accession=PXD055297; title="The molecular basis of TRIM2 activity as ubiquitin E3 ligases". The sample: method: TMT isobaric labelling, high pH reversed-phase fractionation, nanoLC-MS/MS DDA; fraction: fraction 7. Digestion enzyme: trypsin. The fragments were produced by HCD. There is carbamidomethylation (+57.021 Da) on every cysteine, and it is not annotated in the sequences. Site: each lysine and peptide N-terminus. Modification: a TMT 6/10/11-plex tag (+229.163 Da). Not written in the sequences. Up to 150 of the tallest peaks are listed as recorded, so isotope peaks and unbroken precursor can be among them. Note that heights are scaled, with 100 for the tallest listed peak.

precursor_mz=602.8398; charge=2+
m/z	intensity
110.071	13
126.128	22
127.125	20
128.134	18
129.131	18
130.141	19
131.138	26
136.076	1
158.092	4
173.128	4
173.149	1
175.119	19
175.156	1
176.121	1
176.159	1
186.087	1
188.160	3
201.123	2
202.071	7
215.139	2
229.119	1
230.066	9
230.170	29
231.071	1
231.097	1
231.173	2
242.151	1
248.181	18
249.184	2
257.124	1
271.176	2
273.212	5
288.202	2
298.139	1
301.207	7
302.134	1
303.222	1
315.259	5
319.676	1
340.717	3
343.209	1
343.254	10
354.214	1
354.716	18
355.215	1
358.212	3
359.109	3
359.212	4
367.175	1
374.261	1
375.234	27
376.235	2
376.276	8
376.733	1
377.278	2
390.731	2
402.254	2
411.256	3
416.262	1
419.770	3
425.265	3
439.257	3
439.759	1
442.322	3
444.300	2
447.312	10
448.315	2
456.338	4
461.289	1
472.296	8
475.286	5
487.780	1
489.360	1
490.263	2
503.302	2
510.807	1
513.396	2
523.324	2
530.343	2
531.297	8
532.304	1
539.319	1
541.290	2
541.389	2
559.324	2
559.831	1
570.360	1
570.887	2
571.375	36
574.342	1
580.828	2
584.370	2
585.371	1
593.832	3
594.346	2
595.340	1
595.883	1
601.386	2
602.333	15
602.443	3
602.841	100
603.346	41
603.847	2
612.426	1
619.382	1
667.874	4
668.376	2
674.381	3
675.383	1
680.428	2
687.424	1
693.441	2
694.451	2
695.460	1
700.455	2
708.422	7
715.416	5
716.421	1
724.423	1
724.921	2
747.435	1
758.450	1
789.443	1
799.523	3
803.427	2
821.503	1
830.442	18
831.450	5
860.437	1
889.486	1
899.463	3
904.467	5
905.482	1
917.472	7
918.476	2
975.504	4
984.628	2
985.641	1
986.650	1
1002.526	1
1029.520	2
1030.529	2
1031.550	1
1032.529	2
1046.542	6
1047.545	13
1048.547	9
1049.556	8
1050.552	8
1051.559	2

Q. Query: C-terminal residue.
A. Arginine, i.e. R.

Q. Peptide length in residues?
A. It contains 9 residues.

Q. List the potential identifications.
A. ATEAIDSLR (99%)

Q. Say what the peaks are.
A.
126.13	reporter ion
127.13	reporter ion
128.13	reporter ion
129.13	reporter ion
130.14	reporter ion
131.14	reporter ion
158.09	y1-NH3
175.12	y1
176.12	y1 isotope
230.17	whole tag
231.17	whole tag isotope
271.18	y2-NH3
273.21	a1
288.20	y2
301.21	b1
302.13	internal TEA
358.21	y3-NH3
374.26	a2
375.23	y3
376.24	y3 isotope
402.25	b2
490.26	y4
503.30	a3
531.30	b3
532.30	b3 isotope
593.83	prec-H2O(2+)
602.84	prec(2+)
603.35	prec(2+) isotope
603.85	prec(2+) 2nd isotope
674.38	y6
675.38	y6 isotope
687.42	a5
715.42	b5
716.42	b5 isotope
803.43	y7
830.44	b6
831.45	b6 isotope
889.49	a7
899.46	b7-H2O
904.47	y8
917.47	b7
918.48	b7 isotope

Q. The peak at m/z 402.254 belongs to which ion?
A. Peak m/z 402.254 -> b2: the first 2 residues (AT), charge 1+.